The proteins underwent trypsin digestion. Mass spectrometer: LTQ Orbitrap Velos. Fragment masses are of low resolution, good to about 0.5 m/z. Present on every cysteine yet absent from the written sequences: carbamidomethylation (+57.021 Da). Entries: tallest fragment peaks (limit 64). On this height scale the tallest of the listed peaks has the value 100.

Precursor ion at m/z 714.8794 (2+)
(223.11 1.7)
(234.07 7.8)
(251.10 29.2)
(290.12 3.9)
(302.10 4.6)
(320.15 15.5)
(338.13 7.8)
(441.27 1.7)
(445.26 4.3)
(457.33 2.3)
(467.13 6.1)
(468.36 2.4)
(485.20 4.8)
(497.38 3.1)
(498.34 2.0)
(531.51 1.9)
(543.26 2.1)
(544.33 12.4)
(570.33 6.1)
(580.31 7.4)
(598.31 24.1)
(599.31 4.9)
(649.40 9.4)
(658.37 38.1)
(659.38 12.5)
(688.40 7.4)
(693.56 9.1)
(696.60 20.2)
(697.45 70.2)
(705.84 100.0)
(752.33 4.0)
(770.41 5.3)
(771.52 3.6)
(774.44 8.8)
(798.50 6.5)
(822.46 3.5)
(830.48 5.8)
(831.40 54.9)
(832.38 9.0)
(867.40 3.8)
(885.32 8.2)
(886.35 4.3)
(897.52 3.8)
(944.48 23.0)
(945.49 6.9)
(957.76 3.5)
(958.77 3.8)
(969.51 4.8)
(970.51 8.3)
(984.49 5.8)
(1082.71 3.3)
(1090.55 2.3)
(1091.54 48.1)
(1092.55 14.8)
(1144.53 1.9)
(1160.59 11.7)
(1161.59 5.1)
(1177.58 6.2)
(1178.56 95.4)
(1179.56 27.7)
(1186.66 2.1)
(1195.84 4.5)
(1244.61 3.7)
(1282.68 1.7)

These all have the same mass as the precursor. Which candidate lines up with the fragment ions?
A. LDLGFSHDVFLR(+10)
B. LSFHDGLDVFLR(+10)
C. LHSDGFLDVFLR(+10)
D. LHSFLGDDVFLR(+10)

The answer is D. Tally of matched b and y ions: 8 for A, 10 for B, 12 for C and 17 for D.

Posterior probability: 0.99
Peak labels: a2 223.11, b2-NH3 234.07, b2 251.10, b3-H2O 320.15, b3 338.13, y3 445.26, a4 457.33, b4-H2O 467.13, b4 485.20, y4 544.33, a5 570.33, b5-H2O 580.31, b5 598.31, b5 13C 599.31, y11-H2O 2+ 649.40, y11 2+ 658.37, y5 659.38, precursor-H2O 2+ 705.84, b7-H2O 752.33, b7 770.41, y6 774.44, y7 831.40, y7 13C 832.38, b8-H2O 867.40, b8 885.32, b8 13C 886.35, y8 944.48, y8 13C 945.49, b9 984.49, y9 1091.54, y9 13C 1092.55, y10-H2O 1160.59, y10 1178.56, y10 13C 1179.56, b11 1244.61